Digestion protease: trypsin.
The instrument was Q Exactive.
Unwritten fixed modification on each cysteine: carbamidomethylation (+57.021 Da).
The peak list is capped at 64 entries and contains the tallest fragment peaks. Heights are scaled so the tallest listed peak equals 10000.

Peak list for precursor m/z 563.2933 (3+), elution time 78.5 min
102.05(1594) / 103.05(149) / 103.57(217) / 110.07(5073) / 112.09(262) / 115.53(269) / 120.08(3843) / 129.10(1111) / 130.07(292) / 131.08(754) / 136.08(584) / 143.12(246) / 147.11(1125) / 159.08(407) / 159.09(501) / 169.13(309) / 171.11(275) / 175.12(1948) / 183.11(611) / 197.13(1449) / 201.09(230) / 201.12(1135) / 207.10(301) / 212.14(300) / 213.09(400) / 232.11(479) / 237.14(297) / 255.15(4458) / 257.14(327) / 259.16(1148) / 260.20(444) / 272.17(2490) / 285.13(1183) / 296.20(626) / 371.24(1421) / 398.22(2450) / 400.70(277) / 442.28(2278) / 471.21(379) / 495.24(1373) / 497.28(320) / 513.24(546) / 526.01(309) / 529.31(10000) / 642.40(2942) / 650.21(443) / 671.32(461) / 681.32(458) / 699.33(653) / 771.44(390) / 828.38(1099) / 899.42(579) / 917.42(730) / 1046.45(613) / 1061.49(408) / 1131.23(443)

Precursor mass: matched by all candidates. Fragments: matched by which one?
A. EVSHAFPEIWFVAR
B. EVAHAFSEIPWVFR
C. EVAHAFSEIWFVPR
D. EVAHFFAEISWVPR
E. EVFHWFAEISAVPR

E
Matching b and y ions: 2 for A, 1 for B, 3 for C, 3 for D and 10 for E.

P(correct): 0.99
Annotation:
a1	102.05
H immonium	110.07
R-NH3 immonium	112.09
F immonium	120.08
internal SA-CO	131.08
internal AV-CO	143.12
internal SA	159.08
W immonium	159.09
internal VP-CO	169.13
internal AV	171.11
y1	175.12
internal VP	197.13
internal AE	201.09
a2	201.12
y2-NH3	255.15
internal FH-CO	257.14
y2	272.17
internal FH	285.13
y3	371.24
y4	442.28
b4-H2O	495.24
b4	513.24
y5	529.31
y6	642.40
b5-H2O	681.32
b5	699.33
y7	771.44
b6-H2O	828.38
b7-H2O	899.42
b7	917.42